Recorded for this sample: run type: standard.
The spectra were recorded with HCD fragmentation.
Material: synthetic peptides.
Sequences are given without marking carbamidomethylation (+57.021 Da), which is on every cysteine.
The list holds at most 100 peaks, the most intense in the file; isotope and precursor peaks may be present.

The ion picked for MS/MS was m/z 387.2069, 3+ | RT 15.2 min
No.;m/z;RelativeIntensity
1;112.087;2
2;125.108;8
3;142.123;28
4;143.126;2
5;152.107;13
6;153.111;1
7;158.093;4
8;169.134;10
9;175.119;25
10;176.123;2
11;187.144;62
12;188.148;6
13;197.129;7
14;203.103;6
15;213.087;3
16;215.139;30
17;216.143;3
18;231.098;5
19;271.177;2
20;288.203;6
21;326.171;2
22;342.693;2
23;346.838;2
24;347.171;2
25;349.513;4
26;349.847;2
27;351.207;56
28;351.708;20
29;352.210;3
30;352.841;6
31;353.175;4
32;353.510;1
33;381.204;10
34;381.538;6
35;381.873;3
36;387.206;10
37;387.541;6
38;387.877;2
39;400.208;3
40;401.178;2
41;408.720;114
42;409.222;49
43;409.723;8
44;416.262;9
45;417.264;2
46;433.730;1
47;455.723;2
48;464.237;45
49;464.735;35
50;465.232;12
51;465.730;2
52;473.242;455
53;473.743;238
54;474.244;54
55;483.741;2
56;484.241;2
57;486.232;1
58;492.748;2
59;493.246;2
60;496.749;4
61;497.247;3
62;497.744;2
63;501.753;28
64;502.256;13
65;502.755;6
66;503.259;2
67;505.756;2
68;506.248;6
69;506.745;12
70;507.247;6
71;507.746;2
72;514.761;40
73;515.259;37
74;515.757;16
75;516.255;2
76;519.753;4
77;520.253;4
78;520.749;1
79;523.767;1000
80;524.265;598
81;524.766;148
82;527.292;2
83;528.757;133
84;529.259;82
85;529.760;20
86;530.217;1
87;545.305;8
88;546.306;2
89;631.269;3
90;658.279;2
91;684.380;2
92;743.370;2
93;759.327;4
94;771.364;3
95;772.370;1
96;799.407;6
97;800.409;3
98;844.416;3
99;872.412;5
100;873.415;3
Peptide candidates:
- LTEDREQIR, probability 0.99
PTMs: none
Formula: C47H82N16O18
Intensity explained: 88%
Bonds covered: 8 of 8
Observed mass: 1158.599 Da
Order not shown by the fragments: none
Ion assignments:
m/z 523.767: y8^2
m/z 524.265: y8^2 iso1
m/z 473.242: y7^2
m/z 473.743: y7^2 iso1
m/z 524.766: y8^2 iso2
m/z 408.720: y6^2
m/z 187.144: a2
m/z 351.207: y5^2
m/z 474.244: y7^2 iso2
m/z 409.222: y6^2 iso1
m/z 464.237: y7-H2O^2
m/z 514.761: y8-H2O^2
m/z 515.259: y8-H2O^2 iso1
m/z 464.735: y7-H2O^2 iso1
m/z 215.139: b2
m/z 175.119: y1
m/z 351.708: y5^2 iso1
m/z 515.757: y8-H2O^2 iso2
m/z 465.232: y7-H2O^2 iso2
m/z 387.206: p^3
m/z 381.204: p-H2O^3
m/z 416.262: y3
m/z 409.723: y6^2 iso2
m/z 545.305: y4
m/z 197.129: b2-H2O
m/z 381.538: p-H2O^3 iso1
m/z 799.407: y6-NH3
m/z 387.541: p^3 iso1
m/z 203.103: internal TE-CO
m/z 188.148: a2 iso1
m/z 288.203: y2
m/z 872.412: b7
m/z 231.098: internal TE
m/z 158.093: y1-NH3
m/z 349.513: y8^3
m/z 400.208: y6-NH3^2
m/z 352.210: y5^2 iso2
m/z 381.873: p-H2O^3 iso2
m/z 216.143: b2 iso1
m/z 213.087: internal TE-H2O
m/z 873.415: b7 iso1
m/z 844.416: a7
m/z 800.409: y6-NH3 iso1
m/z 349.847: y8^3 iso1
m/z 271.177: y2-NH3
m/z 516.255: y8-H2O^2 iso3
m/z 342.693: y5-NH3^2
m/z 465.730: y7-H2O^2 iso3
m/z 417.264: y3 iso1
m/z 527.292: y4-H2O
m/z 387.877: p^3 iso2
m/z 684.380: y5-NH3
m/z 176.123: y1 iso1
m/z 326.171: b3-H2O
m/z 546.306: y4 iso1
m/z 112.087: immonium R-NH3
m/z 401.178: internal EDR